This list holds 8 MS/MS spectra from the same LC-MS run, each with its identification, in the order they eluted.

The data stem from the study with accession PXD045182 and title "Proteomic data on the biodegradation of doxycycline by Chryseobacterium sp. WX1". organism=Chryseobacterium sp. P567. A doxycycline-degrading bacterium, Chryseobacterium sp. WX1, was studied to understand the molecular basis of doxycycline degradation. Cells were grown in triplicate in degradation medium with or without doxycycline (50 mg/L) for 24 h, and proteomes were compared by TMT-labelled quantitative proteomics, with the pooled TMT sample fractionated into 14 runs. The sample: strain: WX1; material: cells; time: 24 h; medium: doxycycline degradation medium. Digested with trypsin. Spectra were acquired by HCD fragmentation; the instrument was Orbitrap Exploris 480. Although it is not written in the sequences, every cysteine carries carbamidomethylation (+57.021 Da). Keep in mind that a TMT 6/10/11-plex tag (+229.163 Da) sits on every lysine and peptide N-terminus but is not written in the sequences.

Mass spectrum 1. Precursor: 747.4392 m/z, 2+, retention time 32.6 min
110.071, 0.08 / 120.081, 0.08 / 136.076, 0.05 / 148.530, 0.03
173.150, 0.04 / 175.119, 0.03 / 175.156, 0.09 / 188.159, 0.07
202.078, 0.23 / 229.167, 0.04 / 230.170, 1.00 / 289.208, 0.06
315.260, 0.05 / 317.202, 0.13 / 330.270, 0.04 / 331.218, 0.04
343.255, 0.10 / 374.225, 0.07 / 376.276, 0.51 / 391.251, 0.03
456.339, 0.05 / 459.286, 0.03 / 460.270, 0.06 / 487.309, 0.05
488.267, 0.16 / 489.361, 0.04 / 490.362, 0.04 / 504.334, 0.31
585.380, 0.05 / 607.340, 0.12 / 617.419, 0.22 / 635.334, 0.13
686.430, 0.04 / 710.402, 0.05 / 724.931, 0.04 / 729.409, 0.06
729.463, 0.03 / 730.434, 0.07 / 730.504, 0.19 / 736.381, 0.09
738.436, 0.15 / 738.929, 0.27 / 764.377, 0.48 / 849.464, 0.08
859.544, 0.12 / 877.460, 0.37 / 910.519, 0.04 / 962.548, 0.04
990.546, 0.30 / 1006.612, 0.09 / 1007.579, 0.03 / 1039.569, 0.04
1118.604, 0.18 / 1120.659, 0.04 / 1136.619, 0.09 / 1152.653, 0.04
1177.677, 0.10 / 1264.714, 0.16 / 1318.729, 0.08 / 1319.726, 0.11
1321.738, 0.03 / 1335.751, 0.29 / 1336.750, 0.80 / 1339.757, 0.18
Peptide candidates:
1. SGNFELLQK 99%
Formula: C62[13C]8H114N14[15N]2O19
Intensity explained: 62%
Bonds covered: 8 of 8
Order not fixed by the main ion series: none
Peak labels:
y1: 376.28
y2: 504.33
y3: 617.42
y4: 730.50
y5: 859.54
y6: 1006.61
y7: 1120.66
y8: 1177.68
b1: 317.20
b2: 374.23
b3: 488.27
b4: 635.33
b5: 764.38
b6: 877.46
b7: 990.55
b8: 1118.60
y2-NH3: 487.31
a1: 289.21
a3: 460.27
a4: 607.34
a5: 736.38
a6: 849.46
a7: 962.55
precursor-H2O++: 738.44
precursor-NH3++: 738.93
Imm-F: 120.08
tag ion: 230.17

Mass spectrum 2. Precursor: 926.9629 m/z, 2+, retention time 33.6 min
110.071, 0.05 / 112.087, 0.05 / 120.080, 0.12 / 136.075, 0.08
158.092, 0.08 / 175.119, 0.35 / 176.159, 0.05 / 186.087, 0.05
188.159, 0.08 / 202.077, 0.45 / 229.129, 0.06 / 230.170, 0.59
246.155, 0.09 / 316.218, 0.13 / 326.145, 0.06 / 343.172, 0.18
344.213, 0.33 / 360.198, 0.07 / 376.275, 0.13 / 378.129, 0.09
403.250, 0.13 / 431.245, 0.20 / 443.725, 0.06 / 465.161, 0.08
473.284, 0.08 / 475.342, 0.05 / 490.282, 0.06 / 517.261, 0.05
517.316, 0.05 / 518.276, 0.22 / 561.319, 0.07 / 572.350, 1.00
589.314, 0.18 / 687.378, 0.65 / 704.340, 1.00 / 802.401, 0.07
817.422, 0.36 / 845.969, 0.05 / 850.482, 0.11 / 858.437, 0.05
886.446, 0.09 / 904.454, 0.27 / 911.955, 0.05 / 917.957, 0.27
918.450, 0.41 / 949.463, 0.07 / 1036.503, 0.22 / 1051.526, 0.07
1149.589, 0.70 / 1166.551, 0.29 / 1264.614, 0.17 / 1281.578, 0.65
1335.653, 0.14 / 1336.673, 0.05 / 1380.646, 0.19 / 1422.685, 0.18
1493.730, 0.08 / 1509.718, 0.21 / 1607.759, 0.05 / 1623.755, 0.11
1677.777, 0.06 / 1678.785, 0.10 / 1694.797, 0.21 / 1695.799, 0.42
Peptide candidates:
1. NSSADLSFDDVINAR 99%
Formula: C75[13C]4H126N21[15N]O29
Intensity explained: 81%
Bonds covered: 14 of 14
Source protein: Gliding motility protein GldN (gldN, A0A411DPY1)
Order not fixed by the main ion series: none
Peak labels:
y1: 175.12
y2: 246.16
y3: 360.20
y4: 473.28
y5: 572.35
y6: 687.38
y7: 802.40
y9: 1036.50
y10: 1149.59
y11: 1264.61
y12: 1335.65
y13: 1422.69
y14: 1509.72
b1: 344.21
b2: 431.25
b3: 518.28
b4: 589.31
b5: 704.34
b6: 817.42
b7: 904.45
b8: 1051.53
b9: 1166.55
b10: 1281.58
b11: 1380.65
b12: 1493.73
b13: 1607.76
y1-NH3: 158.09
y2-NH3: 229.13
y3-NH3: 343.17
b7-H2O: 886.45
a1: 316.22
a2: 403.25
a3: 490.28
a4: 561.32
precursor-H2O++: 917.96
precursor-NH3++: 918.45
int. NA: 186.09
int. FDD: 378.13
int. SFDD: 465.16
Imm-R-NH3: 112.09
Imm-F: 120.08
tag ion: 230.17

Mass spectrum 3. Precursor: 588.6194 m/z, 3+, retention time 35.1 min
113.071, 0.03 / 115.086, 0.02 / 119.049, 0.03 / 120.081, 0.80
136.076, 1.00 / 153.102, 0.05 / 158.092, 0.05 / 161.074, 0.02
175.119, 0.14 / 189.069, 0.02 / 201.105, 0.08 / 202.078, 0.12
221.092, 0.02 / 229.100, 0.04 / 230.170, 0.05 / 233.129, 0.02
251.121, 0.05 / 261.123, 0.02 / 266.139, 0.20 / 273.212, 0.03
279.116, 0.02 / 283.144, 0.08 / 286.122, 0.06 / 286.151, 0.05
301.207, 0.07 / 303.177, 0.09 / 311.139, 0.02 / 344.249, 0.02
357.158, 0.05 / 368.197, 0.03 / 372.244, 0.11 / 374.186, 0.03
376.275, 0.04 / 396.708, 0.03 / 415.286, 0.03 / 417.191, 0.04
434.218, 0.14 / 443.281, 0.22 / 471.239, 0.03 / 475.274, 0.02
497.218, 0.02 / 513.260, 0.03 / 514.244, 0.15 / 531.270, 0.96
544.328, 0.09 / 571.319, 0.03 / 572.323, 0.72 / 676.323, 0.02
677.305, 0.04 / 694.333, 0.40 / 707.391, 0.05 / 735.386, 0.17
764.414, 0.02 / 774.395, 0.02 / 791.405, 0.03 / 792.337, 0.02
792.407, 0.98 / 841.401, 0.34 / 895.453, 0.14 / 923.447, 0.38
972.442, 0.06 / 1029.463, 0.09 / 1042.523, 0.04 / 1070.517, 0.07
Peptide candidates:
1. AAAEYGMFYPMGAR 99%
Formula: C77[13C]4H119N18[15N]O21S2
Intensity explained: 93%
Bonds covered: 12 of 13
Order not fixed by the main ion series: G12-A13
Peak labels:
y1: 175.12
y3: 303.18
y4: 434.22
y5: 531.27
y5++: 266.14
y6: 694.33
y7: 841.40
y8: 972.44
y9: 1029.46
b1: 301.21
b2: 372.24
b3: 443.28
b4: 572.32
b5: 735.39
b6: 792.41
b7: 923.45
b8: 1070.52
y1-NH3: 158.09
y3-NH3: 286.15
y4-NH3: 417.19
y5-NH3: 514.24
y6-NH3: 677.31
b6-H2O: 774.40
a1: 273.21
a2: 344.25
a3: 415.29
a4: 544.33
a5: 707.39
a6: 764.41
a7: 895.45
a8: 1042.52
int. GM-CO: 161.07
int. GM: 189.07
int. PM-CO: 201.11
int. YG: 221.09
int. PM: 229.10
int. YP-CO: 233.13
int. MF-CO: 251.12
int. YP: 261.12
int. MF: 279.12
int. FY-CO: 283.14
int. PMG: 286.12
int. FY: 311.14
int. PMGA: 357.16
Imm-F: 120.08
Imm-Y: 136.08
tag ion: 230.17

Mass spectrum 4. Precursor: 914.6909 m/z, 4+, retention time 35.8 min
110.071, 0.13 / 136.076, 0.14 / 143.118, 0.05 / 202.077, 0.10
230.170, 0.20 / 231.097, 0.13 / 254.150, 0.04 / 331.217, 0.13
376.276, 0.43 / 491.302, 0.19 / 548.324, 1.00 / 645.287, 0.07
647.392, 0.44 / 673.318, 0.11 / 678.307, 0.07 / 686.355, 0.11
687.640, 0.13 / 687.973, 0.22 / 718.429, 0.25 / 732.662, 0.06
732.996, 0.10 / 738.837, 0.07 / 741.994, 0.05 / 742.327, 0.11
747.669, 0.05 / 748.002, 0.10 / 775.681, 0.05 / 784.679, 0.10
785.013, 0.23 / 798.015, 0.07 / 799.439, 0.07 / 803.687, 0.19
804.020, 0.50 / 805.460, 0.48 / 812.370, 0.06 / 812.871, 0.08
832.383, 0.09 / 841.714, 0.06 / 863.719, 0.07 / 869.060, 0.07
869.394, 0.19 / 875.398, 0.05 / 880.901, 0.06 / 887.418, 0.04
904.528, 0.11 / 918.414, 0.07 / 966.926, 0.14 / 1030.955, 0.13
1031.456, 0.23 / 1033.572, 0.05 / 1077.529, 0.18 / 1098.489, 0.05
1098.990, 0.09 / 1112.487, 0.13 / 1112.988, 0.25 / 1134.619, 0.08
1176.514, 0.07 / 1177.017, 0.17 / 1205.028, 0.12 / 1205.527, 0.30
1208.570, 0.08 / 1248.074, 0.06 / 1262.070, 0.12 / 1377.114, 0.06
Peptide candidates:
1. TPEEIYDMHMFHGDQYQGITEVSAVGDK 99%
Formula: C155[13C]8H245N37[15N]2O52S2
Intensity explained: 81%
Bonds covered: 23 of 27
Source protein: Acyltransferase domain-containing protein (EU348_06885, A0A411DKL9)
Order not fixed by the main ion series: P2-E4, Y6-D7, G13-D14
Peak labels:
y1: 376.28
y2: 491.30
y3: 548.32
y4: 647.39
y5: 718.43
y6: 805.46
y7: 904.53
y8: 1033.57
y9: 1134.62
b1: 331.22
b4: 686.36
b5: 799.44
b7: 1077.53
b8: 1208.57
b9++: 673.32
b10++: 738.84
b11++: 812.37
b12++: 880.90
b14++: 966.93
b15++: 1030.96
b15+++: 687.64
b16++: 1112.49
b16+++: 741.99
b17++: 1176.51
b17+++: 784.68
b18++: 1205.03
b18+++: 803.69
int. TE: 231.10
Imm-H: 110.07
Imm-Y: 136.08
tag ion: 230.17
b15+++ iso1: 687.97
b16+++ iso1: 742.33
b17+++ iso1: 785.01
b18+++ iso1: 804.02
b11++ iso1: 812.87
b15++ iso1: 1031.46
b16++ iso1: 1112.99
b17++ iso1: 1177.02
b18++ iso1: 1205.53

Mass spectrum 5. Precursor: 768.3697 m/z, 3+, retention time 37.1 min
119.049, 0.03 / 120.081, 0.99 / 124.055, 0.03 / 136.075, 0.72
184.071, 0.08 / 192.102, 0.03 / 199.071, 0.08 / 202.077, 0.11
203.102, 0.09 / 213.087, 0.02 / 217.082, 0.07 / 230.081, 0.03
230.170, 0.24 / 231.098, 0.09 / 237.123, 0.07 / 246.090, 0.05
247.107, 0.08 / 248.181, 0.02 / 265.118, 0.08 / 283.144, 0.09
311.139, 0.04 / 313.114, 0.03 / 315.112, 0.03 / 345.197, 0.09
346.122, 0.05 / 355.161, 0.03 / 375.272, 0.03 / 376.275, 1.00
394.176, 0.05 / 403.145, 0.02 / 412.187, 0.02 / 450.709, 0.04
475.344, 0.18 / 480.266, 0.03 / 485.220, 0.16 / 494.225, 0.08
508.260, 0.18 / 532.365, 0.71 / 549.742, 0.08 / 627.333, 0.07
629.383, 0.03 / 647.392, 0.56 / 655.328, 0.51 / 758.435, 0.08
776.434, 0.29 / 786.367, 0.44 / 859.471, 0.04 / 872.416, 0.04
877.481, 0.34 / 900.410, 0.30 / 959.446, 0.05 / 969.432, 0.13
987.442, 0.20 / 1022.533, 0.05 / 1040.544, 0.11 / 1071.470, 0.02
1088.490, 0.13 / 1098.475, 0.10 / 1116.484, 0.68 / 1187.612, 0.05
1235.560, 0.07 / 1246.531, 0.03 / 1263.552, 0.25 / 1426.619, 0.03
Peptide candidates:
1. DYFMNSEFYTEDGVK 99%
Formula: C99[13C]8H153N19[15N]2O33S
Intensity explained: 91%
Bonds covered: 14 of 14
Order not fixed by the main ion series: none
Peak labels:
y1: 376.28
y2: 475.34
y3: 532.37
y4: 647.39
y5: 776.43
y6: 877.48
y7: 1040.54
y8: 1187.61
b1: 345.20
b2: 508.26
b3: 655.33
b4: 786.37
b5: 900.41
b6: 987.44
b7: 1116.48
b8: 1263.55
b9: 1426.62
y4-H2O: 629.38
y6-H2O: 859.47
y7-H2O: 1022.53
b6-H2O: 969.43
b7-H2O: 1098.48
b8-NH3: 1246.53
a2: 480.27
a3: 627.33
a5: 872.42
a6: 959.45
a7: 1088.49
a8: 1235.56
int. SE-H2O: 199.07
int. TE-CO: 203.10
int. TE-H2O: 213.09
int. SE: 217.08
int. TE: 231.10
int. YT-CO: 237.12
int. MN: 246.09
int. YT-H2O: 247.11
int. YT: 265.12
int. YF-CO: 283.14
int. YF: 311.14
int. TED: 346.12
int. FYT-H2O: 394.18
int. TEDG: 403.15
int. FYT: 412.19
Imm-F: 120.08
Imm-Y: 136.08
tag ion: 230.17

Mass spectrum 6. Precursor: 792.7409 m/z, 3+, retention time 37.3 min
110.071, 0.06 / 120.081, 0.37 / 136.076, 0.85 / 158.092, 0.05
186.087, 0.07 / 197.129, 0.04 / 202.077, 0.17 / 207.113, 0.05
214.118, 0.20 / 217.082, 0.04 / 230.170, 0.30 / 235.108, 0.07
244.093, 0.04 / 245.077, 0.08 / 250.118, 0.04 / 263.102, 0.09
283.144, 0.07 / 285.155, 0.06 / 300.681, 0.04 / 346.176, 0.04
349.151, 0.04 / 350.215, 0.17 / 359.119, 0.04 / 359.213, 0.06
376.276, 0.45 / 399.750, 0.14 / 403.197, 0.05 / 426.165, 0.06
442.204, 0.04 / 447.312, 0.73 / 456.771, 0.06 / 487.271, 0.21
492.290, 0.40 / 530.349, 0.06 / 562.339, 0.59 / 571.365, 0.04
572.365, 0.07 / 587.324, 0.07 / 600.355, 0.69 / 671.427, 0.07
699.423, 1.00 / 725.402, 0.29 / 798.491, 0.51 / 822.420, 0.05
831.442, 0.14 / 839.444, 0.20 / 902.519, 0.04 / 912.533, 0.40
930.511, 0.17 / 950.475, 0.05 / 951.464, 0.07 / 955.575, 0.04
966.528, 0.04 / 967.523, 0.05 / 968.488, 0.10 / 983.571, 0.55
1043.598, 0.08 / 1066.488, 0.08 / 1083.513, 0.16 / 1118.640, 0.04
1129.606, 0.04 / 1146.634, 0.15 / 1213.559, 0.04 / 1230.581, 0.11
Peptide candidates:
1. EQLVVNAYFDENYDAK 99%
Formula: C102[13C]8H164N22[15N]2O34
Intensity explained: 82%
Bonds covered: 15 of 15
Order not fixed by the main ion series: none
Peak labels:
y1: 376.28
y2: 447.31
y3: 562.34
y4: 725.40
y5: 839.44
y6: 968.49
y7: 1083.51
y8: 1230.58
b1: 359.21
b2: 487.27
b3: 600.36
b4: 699.42
b5: 798.49
b6: 912.53
b7: 983.57
b8: 1146.63
y5-NH3: 822.42
y6-H2O: 950.48
y6-NH3: 951.46
y7-NH3: 1066.49
y8-NH3: 1213.56
b8-NH3: 1129.61
a3: 572.37
a4: 671.43
a7: 955.58
a8: 1118.64
int. NA-CO: 158.09
int. NA: 186.09
int. AY-CO: 207.11
int. VN: 214.12
int. DE-CO: 217.08
int. AY: 235.11
int. EN: 244.09
int. DE: 245.08
int. FD: 263.10
int. VNA: 285.16
int. NAY: 349.15
int. DEN: 359.12
int. YFD: 426.17
Imm-F: 120.08
Imm-Y: 136.08
tag ion: 230.17

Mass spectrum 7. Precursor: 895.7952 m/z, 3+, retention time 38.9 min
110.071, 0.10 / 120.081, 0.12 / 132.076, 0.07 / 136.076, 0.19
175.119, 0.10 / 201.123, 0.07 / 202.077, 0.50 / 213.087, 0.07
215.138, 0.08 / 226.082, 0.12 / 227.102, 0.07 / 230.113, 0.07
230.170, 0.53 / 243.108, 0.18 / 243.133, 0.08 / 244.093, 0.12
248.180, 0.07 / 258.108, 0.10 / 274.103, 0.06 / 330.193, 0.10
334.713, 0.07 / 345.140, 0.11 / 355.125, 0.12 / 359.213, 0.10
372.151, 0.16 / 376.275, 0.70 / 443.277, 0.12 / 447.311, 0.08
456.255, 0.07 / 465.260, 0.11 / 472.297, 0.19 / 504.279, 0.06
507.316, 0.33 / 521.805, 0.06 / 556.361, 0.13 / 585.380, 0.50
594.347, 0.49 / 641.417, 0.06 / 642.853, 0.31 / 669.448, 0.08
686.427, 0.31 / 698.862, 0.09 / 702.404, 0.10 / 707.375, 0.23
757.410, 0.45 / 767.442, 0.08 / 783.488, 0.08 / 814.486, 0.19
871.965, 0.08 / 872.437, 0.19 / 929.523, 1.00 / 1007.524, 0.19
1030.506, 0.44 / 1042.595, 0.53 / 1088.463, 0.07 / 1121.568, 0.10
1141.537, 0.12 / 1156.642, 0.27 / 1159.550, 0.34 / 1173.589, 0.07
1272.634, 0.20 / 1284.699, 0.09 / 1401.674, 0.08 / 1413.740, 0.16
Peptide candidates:
1. ELLTQDINQEIETGDYSMK 99%
Formula: C110[13C]8H191N25[15N]2O41S
Intensity explained: 61%
Bonds covered: 16 of 18
Source protein: histidine kinase (EU348_17770, A0A411DRG4)
Order not fixed by the main ion series: D6-I7, T13-G14
Peak labels:
y1: 376.28
y2: 507.32
y3: 594.35
y4: 757.41
y5: 872.44
y7: 1030.51
y8: 1159.55
y9: 1272.63
y10: 1401.67
b1: 359.21
b2: 472.30
b3: 585.38
b4: 686.43
b5: 814.49
b7: 1042.60
b8: 1156.64
b9: 1284.70
b10: 1413.74
y8-H2O: 1141.54
int. LT: 215.14
int. TQ: 230.11
int. NQ: 243.11
int. EI: 243.13
int. QD: 244.09
int. QE: 258.11
int. TGD: 274.10
int. TQD: 345.14
int. NQE: 372.15
Imm-Y: 136.08
tag ion: 230.17

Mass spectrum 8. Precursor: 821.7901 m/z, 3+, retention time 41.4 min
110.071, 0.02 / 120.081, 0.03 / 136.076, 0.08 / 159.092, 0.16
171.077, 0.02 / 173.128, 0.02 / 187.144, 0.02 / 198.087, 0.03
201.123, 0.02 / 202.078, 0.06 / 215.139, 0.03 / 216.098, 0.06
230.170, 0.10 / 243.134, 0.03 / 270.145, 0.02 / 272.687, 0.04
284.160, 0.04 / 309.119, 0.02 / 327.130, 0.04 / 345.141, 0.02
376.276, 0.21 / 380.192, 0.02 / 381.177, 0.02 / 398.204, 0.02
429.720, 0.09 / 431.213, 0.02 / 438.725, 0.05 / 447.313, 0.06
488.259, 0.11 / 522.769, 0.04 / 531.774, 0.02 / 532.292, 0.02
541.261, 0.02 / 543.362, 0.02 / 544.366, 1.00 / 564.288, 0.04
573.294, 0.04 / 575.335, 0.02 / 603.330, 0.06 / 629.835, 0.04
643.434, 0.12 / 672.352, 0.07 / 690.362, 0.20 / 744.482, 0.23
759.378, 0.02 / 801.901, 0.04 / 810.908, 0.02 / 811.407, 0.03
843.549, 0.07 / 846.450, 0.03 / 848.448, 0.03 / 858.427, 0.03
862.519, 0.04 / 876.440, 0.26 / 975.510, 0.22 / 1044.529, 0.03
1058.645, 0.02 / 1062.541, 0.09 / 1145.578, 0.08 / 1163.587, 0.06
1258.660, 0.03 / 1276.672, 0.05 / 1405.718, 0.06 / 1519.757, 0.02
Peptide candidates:
1. TSNASWVSTLENTVTVPAK 99%
Formula: C103[13C]8H181N25[15N]2O35
Intensity explained: 78%
Bonds covered: 16 of 18
Order not fixed by the main ion series: T1-N3
Peak labels:
y1: 376.28
y2: 447.31
y3: 544.37
y3++: 272.69
y4: 643.43
y5: 744.48
y6: 843.55
y8: 1058.65
b3: 532.29
b4: 603.33
b5: 690.36
b6: 876.44
b7: 975.51
b8: 1062.54
b9: 1163.59
b10: 1276.67
b11: 1405.72
b12: 1519.76
b5-H2O: 672.35
b6-H2O: 858.43
b8-H2O: 1044.53
b9-H2O: 1145.58
b10-H2O: 1258.66
a4: 575.34
a6: 848.45
int. TV-CO: 173.13
int. TL-CO: 187.14
int. NT-H2O: 198.09
int. TV: 201.12
int. TL: 215.14
int. NT: 216.10
int. LE: 243.13
int. ENT-H2O: 327.13
int. ENT: 345.14
int. STLE: 431.21
Imm-W: 159.09
tag ion: 230.17